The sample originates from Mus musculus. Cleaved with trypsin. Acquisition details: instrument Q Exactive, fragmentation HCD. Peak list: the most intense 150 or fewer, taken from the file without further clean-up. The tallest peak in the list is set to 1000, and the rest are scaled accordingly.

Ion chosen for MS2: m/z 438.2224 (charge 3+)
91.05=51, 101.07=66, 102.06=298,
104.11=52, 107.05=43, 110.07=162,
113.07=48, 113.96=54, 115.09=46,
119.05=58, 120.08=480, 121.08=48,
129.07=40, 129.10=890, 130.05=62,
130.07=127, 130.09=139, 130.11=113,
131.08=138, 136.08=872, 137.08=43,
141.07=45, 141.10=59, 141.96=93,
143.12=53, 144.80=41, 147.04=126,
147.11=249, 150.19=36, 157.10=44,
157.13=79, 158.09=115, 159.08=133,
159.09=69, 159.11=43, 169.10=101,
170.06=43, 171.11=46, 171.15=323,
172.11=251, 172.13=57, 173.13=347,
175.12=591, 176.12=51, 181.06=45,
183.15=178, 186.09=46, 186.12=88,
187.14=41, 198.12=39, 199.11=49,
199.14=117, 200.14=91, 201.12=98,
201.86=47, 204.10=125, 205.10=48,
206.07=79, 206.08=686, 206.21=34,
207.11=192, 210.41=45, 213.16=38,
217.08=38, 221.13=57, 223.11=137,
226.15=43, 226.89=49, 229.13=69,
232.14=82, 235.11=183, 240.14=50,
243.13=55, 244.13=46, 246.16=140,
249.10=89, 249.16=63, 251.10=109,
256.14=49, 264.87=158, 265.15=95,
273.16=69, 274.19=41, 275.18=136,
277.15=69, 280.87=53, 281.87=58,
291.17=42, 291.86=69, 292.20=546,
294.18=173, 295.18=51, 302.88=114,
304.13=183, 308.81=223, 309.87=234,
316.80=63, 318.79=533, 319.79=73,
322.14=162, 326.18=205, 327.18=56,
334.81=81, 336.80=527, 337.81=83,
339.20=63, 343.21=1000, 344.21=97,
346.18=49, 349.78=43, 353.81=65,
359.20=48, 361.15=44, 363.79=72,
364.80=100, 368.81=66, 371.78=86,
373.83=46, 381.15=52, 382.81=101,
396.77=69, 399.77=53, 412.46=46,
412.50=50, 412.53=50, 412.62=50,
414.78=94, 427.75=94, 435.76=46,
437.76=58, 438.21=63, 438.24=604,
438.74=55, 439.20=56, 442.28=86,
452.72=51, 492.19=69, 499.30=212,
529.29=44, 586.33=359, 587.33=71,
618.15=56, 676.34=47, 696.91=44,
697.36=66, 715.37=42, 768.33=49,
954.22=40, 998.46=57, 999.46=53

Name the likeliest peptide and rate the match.
1. YASYLESGVPAR	0.99

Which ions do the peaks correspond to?
102.06 -> imm E | 136.08 -> imm Y | 137.08 -> imm Y isotope | 158.09 -> y1-NH3 | 172.11 -> y3++ | 175.12 -> y1 | 176.12 -> y1 isotope | 207.11 -> a2 | 229.13 -> y2-NH3 | 235.11 -> b2 | 244.13 -> int. SGV | 246.16 -> y2 | 304.13 -> b3-H2O | 322.14 -> b3 | 326.18 -> y3-NH3 | 327.18 -> y3-NH3 isotope | 343.21 -> y3 | 344.21 -> y3 isotope | 442.28 -> y4 | 499.30 -> y5 | 586.33 -> y6 | 587.33 -> y6 isotope | 697.36 -> y7-H2O | 715.37 -> y7

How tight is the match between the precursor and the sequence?
The m/z should be 438.2226 in theory, so the error is -0.4 ppm.

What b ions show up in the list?
b2 and b3.

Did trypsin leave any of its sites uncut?
No site was missed.